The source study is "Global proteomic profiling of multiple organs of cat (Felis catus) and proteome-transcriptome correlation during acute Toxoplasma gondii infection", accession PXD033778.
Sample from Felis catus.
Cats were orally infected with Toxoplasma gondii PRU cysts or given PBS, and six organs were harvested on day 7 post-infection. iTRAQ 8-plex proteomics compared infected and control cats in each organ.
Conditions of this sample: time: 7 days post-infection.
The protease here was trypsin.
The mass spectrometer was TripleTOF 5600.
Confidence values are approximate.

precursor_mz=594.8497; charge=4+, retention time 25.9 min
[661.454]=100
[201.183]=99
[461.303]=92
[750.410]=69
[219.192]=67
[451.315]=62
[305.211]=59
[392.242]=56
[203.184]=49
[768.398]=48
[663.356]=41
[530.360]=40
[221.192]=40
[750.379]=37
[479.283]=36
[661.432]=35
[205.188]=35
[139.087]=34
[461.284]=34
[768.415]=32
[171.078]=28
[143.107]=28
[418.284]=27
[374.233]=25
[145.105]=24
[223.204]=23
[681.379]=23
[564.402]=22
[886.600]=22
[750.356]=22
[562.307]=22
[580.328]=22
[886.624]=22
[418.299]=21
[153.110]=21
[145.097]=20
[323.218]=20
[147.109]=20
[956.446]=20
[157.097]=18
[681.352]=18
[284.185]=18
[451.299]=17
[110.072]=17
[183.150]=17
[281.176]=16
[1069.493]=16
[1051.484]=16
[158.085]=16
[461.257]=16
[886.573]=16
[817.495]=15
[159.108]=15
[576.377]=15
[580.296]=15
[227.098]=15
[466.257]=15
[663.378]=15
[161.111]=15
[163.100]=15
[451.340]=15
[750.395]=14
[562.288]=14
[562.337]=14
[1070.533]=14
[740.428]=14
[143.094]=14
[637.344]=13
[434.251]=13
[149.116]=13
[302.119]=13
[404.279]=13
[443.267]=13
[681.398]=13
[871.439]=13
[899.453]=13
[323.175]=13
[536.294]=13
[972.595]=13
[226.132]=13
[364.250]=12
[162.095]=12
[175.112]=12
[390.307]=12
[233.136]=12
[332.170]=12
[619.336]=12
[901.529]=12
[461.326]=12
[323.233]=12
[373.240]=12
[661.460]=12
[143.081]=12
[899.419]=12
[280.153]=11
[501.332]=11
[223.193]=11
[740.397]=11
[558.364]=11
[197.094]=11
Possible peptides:
1) (+304.21)-SSTTSMTSVPK(+304.21)PLK(+304.21) (firm)
Bond coverage: 9 of 13 | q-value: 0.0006 | From protein: 26S proteasome non-ATPase regulatory subunit 2 (PSMD2, A0ABI7YNY0) | Taxon: Felis catus | Observed mass: 2375.370 Da | Order not shown by the fragments: T7-K11
Matched peaks: 305.211 is tag ion | 364.250 is a1 | 392.242 is b1 | 451.315 is y1 | 479.283 is b2 | 562.307 is b3-18 | 564.402 is y2 | 580.328 is b3 | 661.454 is y3 | 663.356 is b4-18 | 681.379 is b4 | 750.395 is b5-18 | 768.398 is b5 | 899.453 is b6 | 1069.493 is b8-18